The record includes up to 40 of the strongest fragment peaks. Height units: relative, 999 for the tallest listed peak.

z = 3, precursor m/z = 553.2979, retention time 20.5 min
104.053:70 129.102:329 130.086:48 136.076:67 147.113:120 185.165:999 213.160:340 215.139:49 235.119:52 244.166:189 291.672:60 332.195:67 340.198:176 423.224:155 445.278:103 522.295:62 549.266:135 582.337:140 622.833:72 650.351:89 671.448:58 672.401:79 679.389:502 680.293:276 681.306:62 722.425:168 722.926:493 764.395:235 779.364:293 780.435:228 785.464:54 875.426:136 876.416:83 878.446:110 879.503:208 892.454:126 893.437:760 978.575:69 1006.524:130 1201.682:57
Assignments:
ion	m/z
y1 +K	147.113
y3 +GQ	332.195
y4 +I	445.278
y5 +H	582.337
y5^2	291.672
y6 +P	679.389
y6^2	340.198
y7 +T	780.435
y8 +V	879.503
y9 +V	978.575
b5	549.266
b8 +MVV	878.446
y1-18	129.102
y1-17	130.086
Imm-M	104.053
Imm-Y	136.076
Shortlist:
#1 KAGYEMVVTPHIGQK (0.99)
PTMs: none; Elemental formula: C74H120N20O21S; Precursor error: +3.7 ppm; Bond coverage: 9 of 14; Protein match: Threonine--tRNA ligase (thrS, F0RHF8); Position in protein: 288-302; Neutral mass: 1656.872 Da; Residues the ladder does not order: K1-E5, G13-Q14

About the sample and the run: Organisms in this study: Cellulophaga lytica and Pseudosulfitobacter pseudonitzschiae. The sample: material: cells from agar colonies; medium: RMAR agar (1.2% agar). Proteolysis: trypsin. Instrument and fragmentation method: Orbitrap Exploris 480, HCD.